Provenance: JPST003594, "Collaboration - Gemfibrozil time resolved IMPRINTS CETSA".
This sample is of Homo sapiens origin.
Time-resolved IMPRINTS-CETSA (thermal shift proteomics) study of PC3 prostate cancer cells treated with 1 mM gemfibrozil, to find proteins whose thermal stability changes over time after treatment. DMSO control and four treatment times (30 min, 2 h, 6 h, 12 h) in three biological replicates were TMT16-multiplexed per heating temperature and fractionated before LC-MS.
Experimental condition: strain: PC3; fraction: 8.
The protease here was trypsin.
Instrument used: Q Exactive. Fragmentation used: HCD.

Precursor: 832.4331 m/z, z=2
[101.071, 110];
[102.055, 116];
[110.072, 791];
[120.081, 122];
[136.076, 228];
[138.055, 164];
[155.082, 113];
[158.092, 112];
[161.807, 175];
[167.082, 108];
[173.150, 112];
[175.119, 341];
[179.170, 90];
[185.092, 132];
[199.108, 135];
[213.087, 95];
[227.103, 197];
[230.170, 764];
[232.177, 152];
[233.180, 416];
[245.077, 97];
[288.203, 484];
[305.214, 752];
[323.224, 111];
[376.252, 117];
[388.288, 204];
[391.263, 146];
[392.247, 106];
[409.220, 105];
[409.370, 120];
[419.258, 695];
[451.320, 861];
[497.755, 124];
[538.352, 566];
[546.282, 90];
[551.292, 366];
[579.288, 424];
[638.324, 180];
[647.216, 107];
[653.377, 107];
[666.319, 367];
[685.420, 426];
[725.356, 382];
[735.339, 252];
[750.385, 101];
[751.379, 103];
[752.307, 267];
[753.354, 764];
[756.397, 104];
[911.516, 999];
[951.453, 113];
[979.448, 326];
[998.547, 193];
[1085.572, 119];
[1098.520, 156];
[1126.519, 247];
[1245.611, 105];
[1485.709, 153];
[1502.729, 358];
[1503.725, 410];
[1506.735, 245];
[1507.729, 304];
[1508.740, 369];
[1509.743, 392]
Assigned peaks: 451.320: y1 +K[+304.2071] | 538.352: y2 +S | 685.420: y3 +F | 911.516: y5 +PE | 998.547: y6 +S | 1085.572: y7 +S | 1245.611: y8 +C[+57.0215] | 419.258: b1 +[+304.2071]-N | 579.288: b2 +C[+57.0215] | 666.319: b3 +S | 753.354: b4 +S | 979.448: b6 +PE | 1126.519: b7 +F | 735.339: b4-H2O | 391.263: a1 | 551.292: a2 | 638.324: a3 | 725.356: a4 | 951.453: a6 | 1098.520: a7 | 167.082: internal SP-H2O | 185.092: internal SP | 199.108: internal PE-CO | 227.103: internal PE | 102.055: Imm-E | 120.081: Imm-F | 305.214: intact tag
What it could be:
  [+304.2071]-NC[+57.0215]SSPEFSK[+304.2071]	0.99
Modifications: a TMTpro tag on the N-terminus, carbamidomethylation on C2 and a TMTpro tag on K9
Formula: C59[13C]14H116N14[15N]4O23S
Precursor mass error: -1.0 ppm
Matched intensity: 53%
Bonds covered: 7 of 8
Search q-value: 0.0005
Observed mass: 1662.852 Da
Stretches of unproven order: P5-E6